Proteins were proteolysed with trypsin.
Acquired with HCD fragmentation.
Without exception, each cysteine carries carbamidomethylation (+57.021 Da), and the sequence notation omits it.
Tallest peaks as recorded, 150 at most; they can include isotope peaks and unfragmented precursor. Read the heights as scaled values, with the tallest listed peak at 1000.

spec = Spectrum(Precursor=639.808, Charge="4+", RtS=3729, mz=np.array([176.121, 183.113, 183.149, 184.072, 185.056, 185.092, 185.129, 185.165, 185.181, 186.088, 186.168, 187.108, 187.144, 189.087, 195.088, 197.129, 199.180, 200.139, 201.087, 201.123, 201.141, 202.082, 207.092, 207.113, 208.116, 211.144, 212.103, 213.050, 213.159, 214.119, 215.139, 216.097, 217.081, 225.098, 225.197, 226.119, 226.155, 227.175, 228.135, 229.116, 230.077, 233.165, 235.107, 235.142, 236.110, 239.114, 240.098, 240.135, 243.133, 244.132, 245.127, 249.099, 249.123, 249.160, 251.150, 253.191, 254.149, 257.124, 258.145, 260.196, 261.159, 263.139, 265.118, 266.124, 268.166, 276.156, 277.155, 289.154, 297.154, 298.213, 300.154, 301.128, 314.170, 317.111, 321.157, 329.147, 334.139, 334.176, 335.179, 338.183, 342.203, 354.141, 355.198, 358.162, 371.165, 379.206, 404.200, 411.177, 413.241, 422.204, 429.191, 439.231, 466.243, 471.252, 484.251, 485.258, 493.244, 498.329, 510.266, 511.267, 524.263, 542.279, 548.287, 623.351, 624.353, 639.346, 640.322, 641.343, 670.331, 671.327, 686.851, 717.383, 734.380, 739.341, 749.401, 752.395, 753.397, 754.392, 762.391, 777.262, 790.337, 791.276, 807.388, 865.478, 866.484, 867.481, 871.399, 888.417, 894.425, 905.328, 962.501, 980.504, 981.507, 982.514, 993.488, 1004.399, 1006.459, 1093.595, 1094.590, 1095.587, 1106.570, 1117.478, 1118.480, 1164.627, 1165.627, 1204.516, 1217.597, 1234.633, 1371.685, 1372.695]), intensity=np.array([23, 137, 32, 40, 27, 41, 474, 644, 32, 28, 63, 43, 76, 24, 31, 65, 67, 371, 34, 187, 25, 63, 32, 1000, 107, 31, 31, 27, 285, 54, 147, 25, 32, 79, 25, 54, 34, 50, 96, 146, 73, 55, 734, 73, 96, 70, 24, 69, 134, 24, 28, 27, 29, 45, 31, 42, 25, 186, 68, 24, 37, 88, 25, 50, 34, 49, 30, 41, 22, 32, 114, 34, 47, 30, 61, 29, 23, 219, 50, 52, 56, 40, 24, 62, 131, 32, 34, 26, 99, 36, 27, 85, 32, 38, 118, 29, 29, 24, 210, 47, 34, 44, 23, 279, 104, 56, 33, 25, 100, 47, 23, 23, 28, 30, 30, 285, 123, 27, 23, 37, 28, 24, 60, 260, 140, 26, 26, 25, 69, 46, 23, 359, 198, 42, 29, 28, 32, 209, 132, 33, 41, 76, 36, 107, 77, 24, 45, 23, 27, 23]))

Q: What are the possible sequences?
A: AYVIVNDSCYHQLVSHWLNTH (99%)

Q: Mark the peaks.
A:
* 186.088 = y3²⁺
* 207.113 = a2
* 208.116 = a2 M+1
* 235.107 = b2
* 236.110 = b2 M+1
* 239.114 = y2-H2O
* 257.124 = y2
* 317.111 = internal NDS
* 329.147 = internal VND
* 334.176 = b3
* 335.179 = b3 M+1
* 354.141 = y3-NH3
* 371.165 = y3
* 379.206 = internal HQL
* 404.200 = y6²⁺
* 411.177 = internal SHW
* 466.243 = y4-H2O
* 484.251 = y4
* 485.258 = y4 M+1
* 524.263 = internal SHWL
* 670.331 = y5
* 807.388 = y6
* 894.425 = y7
* 993.488 = y8
* 1106.570 = y9
* 1217.597 = y10-NH3
* 1234.633 = y10
* 1371.685 = y11
* 1372.695 = y11 M+1

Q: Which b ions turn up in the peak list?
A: b2 and b3.

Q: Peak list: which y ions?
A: y2, y3, y4, y5, y6, y7, y8, y9, y10 and y11.